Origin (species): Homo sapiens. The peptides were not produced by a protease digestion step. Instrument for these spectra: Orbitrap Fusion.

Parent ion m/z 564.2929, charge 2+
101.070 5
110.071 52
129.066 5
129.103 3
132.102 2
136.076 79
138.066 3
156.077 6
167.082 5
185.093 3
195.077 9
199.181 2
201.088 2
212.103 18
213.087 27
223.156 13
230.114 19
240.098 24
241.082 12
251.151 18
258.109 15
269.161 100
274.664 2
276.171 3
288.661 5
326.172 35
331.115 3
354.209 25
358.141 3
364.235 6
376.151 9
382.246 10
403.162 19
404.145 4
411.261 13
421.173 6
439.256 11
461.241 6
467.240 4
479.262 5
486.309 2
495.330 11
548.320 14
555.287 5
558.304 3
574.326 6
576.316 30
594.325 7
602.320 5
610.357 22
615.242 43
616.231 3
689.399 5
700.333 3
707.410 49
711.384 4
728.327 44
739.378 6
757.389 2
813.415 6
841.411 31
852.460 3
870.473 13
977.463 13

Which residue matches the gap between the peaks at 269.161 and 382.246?
The step is 113.085; leucine or isoleucine (L/I) has residue mass 113.084 and matches it.

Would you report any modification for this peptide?
Nope.

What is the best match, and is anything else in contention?
QEYPDLIHI - 99%

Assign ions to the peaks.
* 101.070 = a1
* 110.071 = imm(H)
* 132.102 = y1
* 136.076 = imm(Y)
* 185.093 = internal PD-CO
* 213.087 = internal PD
* 230.114 = a2
* 240.098 = b2-H2O
* 241.082 = b2-NH3
* 251.151 = y2-H2O
* 258.109 = b2
* 269.161 = y2
* 326.172 = internal PDL
* 354.209 = y6(2+)
* 364.235 = y3-H2O
* 376.151 = internal YPD
* 382.246 = y3
* 403.162 = b3-H2O
* 404.145 = b3-NH3
* 421.173 = b3
* 439.256 = internal PDLI
* 479.262 = internal DLIH
* 495.330 = y4
* 555.287 = parent-H2O(2+)
* 576.316 = internal PDLIH
* 610.357 = y5
* 615.242 = b5-H2O
* 616.231 = b5-NH3
* 689.399 = y6-H2O
* 707.410 = y6
* 728.327 = b6-H2O
* 841.411 = b7-H2O
* 852.460 = y7-H2O
* 870.473 = y7

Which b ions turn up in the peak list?
b2 and b3.

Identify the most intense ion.
That peak, m/z 269.161, is y2: the last 2 residues (HI), charge 1+.

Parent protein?
Nuclear autoantigen Sp-100 (SP100, P23497), residues 132 to 140; the same sequence is also encoded elsewhere (other genes: 1).